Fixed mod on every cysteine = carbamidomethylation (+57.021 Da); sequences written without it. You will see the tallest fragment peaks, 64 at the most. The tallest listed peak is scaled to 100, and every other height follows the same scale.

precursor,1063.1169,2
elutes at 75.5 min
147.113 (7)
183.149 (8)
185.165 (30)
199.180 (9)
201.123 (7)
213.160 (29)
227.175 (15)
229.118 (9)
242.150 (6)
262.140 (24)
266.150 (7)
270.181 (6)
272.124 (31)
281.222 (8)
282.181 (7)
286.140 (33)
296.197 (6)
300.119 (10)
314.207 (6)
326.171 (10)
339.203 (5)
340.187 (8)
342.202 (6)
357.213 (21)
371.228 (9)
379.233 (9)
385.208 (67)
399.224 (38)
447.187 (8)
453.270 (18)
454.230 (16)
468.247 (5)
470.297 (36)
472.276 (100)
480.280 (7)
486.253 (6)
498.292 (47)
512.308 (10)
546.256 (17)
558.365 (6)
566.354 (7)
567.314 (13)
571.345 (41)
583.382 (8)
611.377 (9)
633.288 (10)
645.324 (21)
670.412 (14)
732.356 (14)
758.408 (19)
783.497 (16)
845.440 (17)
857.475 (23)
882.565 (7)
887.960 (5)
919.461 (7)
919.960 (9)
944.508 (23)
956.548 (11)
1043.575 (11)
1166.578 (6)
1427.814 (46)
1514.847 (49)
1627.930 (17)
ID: IVGDLISPSDFVVLVVPIDK (0.99)
Modifications: none
Molecular formula: C100H165N21O29
Mass error: +5.2 ppm
Cleavages seen: 13 of 19
Source protein: Small GTP-binding protein (Cthe_0042, A3DBF4)
Protein positions: 173-192
Residues the ladder does not order: I1-V2, P8-V12, P17-I18
Peak labels:
* 147.113 = y1
* 185.165 = a2
* 199.180 = LI-28 internal
* 201.123 = IS internal
* 213.160 = b2
* 227.175 = LI internal
* 229.118 = DL internal
* 262.140 = y2
* 270.181 = b3
* 272.124 = VGD internal
* 286.140 = GDL internal
* 296.197 = VVP internal
* 300.119 = PSD internal
* 314.207 = LIS internal
* 326.171 = PID internal
* 342.202 = DLI internal
* 357.213 = y3-18
* 385.208 = b4
* 399.224 = GDLI internal
* 447.187 = PSDF internal
* 470.297 = a5
* 472.276 = y4
* 480.280 = b5-18
* 498.292 = b5
* 546.256 = PSDFV internal
* 571.345 = y5
* 583.382 = a6
* 611.377 = b6
* 645.324 = PSDFVV internal
* 670.412 = y6
* 783.497 = y7
* 882.565 = y8
* 1427.814 = y13
* 1514.847 = y14
* 1627.930 = y15

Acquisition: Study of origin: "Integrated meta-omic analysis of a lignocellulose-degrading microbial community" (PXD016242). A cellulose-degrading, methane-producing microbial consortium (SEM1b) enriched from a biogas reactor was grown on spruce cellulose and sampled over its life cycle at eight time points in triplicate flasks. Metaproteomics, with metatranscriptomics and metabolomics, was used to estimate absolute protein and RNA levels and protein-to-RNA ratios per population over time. Conditions of this sample: organism: SEM1b microbial consortium (Ruminiclostridium thermocellum, Coprothermobacter proteolyticus, Methanothermobacter thermautotrophicus and others); material: cells from culture; medium: spruce cellulose medium; time: 23 h. Cleavage enzyme: trypsin. MS2 spectra: HCD, acquired on Q Exactive.